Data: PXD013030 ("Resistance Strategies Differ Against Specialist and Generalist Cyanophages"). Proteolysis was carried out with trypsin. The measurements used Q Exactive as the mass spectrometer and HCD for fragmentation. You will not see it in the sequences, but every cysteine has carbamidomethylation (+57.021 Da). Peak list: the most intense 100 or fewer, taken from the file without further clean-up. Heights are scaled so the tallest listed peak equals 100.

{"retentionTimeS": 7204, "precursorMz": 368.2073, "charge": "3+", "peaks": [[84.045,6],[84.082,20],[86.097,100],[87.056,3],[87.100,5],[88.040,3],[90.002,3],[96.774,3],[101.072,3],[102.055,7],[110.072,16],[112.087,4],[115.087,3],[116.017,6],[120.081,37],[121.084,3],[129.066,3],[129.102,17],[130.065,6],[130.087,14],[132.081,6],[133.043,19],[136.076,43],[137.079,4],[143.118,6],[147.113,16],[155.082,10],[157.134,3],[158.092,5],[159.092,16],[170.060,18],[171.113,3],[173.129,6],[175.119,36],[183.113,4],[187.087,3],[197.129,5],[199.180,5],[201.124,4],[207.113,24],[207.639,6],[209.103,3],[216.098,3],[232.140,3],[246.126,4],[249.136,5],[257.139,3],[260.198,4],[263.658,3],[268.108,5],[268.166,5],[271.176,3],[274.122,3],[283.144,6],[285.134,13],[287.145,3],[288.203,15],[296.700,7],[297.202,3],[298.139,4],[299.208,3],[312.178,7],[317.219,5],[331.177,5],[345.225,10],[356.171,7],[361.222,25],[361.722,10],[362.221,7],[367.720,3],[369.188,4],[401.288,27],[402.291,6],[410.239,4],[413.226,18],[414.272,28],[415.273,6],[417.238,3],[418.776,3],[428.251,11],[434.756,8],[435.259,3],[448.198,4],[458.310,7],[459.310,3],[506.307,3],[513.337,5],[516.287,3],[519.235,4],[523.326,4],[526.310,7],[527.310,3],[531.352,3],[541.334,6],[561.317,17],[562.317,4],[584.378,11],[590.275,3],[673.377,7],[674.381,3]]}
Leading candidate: AYFHAVPGLK
How sure: 50%
Other possibilities: AYFHAVPGIK (confidence 50%)
These differ only by I and L, which have the same mass.
Observed mass: 1101.600 Da
Annotation, assuming the first: Imm-K-NH3 84.082, Imm-L/I 86.097, Imm-L/I M+1 87.100, Imm-H 110.072, Imm-F 120.081, Imm-F M+1 121.084, y1-H2O 129.102, y1-NH3 130.087, Imm-Y 136.076, Imm-Y M+1 137.079, internal-AV-CO 143.118, y1 147.113, internal-PG 155.082, internal-AV 171.113, internal-VP 197.129, a2 207.113, y4++ 207.639, internal-HA 209.103, internal-FH-CO 257.139, y2 260.198, internal-AVP 268.166, internal-FH 285.134, y3-H2O 299.208, y3 317.219, internal-FHA 356.171, y7++ 361.222, y7++ M+1 361.722, y7++ M+2 362.221, y4 414.272, y4 M+1 415.273, y8++ 434.756, y8++ M+1 435.259, internal-YFH 448.198, y5 513.337, y9++ 516.287, b4 519.235, y6 584.378, b5 590.275